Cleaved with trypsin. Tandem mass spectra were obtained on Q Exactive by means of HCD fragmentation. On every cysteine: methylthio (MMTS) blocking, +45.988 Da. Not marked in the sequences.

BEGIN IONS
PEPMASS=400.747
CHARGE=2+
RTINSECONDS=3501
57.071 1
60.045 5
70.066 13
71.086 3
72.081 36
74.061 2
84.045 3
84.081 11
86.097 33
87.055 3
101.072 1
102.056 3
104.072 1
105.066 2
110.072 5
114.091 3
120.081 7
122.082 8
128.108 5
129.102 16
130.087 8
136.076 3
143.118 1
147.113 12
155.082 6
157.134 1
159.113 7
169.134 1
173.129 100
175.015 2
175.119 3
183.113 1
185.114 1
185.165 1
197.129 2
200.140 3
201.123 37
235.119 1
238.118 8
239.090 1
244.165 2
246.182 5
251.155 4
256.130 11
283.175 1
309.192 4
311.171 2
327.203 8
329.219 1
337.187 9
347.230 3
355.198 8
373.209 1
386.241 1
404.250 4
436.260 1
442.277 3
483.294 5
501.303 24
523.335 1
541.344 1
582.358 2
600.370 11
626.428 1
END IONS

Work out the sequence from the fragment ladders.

The precursor has m/z 400.747 and charge 2+, which gives a neutral mass of 799.479 Da.

Reading the y ions from the C-terminus, with water plus a proton (19.018) as the start:
y1 147.113: +128.095 = K
y2 246.182: +99.069 = V
y3 347.230: +101.048 = T
y4 404.250: +57.020 = G
y5 501.303: +97.053 = P
y6 600.370: +99.067 = V
Step from the last y ion to MH+: 200.12 = a gap that could be L/I + S, or T + V

These steps get as far as (200.12 Da)VPGTVK, leaving the gaps open.

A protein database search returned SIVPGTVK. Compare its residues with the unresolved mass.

200.12: SI, 200.116 by calculation
Whole peptide: calculated 799.480 Da, measured 799.479.

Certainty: 0.99
Peak identities:
a1: 60.045
imm. P: 70.066
imm. V: 72.081
imm. T: 74.061
imm. K-17: 84.081
imm. L/I: 86.097
y1-18: 129.102
y1-17: 130.087
y1: 147.113
int(PG): 155.082
int(VP-28): 169.134
a2: 173.129
b2-18: 183.113
int(VP): 197.129
b2: 201.123
int(PGT-18): 238.118
y2: 246.182
y5^2+: 251.155
int(PGT): 256.130
y3-18: 329.219
y3: 347.230
int(VPGT): 355.198
y4-18: 386.241
y4: 404.250
b5-18: 436.260
y5-18: 483.294
y5: 501.303
y6-18: 582.358
y6: 600.370